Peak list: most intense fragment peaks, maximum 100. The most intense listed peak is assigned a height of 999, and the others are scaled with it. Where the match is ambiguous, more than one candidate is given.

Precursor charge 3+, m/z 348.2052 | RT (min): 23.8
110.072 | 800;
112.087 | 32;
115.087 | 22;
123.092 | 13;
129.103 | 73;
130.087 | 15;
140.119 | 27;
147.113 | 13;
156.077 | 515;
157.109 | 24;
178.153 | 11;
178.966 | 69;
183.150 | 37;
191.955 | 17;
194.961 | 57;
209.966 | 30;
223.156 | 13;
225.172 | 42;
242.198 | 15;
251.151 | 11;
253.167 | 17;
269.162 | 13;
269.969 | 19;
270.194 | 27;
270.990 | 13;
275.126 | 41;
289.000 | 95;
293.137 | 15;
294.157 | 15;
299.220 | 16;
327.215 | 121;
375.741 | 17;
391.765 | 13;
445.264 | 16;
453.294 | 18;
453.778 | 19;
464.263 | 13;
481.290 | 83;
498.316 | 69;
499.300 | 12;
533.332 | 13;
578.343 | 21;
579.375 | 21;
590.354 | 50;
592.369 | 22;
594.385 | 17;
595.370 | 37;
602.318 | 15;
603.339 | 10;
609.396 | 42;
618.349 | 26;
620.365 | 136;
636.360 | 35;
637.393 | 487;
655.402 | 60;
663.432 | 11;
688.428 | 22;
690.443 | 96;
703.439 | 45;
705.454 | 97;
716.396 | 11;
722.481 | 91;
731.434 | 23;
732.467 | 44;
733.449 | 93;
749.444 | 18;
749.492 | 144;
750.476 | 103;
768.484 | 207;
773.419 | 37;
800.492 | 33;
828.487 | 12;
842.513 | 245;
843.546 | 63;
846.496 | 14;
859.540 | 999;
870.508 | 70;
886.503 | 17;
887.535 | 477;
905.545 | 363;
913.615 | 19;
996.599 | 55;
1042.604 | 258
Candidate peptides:
- RLGPGRIHH: 0.99
Molecular formula: C45H75N19O10 | Monoisotopic mass: 1041.5944 Da | Precursor error: -0.6 ppm | Share of listed intensity explained: 65% | Precursor neutral mass: 1041.594 Da | Stretches of unproven order: P4-G5
Assigned peaks:
156.077,y1
293.137,y2
716.396,y6
773.419,y7
886.503,y8
270.194,b2
327.215,b3
481.290,b5
637.393,b6
750.476,b7
375.741,b7²⁺
887.535,b8
275.126,y2-H2O
602.318,y5-NH3
253.167,b2-NH3
464.263,b5-NH3
620.365,b6-NH3
732.467,b7-H2O
733.449,b7-NH3
870.508,b8-NH3
242.198,a2
299.220,a3
453.294,a5
609.396,a6
722.481,a7
859.540,a8
1042.604,parent
223.156,internal-IH-CO
251.151,internal-IH
110.072,imm(H)
112.087,imm(R-NH3)

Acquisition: Derived from Homo sapiens. Sample details: strain: ECN90 beta-cell line; material: pancreatic beta cells; treatment: interferon-alpha; fraction: even HPLC fractions pool. A protease was not used on the sample before the peptides were measured. Tandem mass spectra were obtained on Q Exactive HF.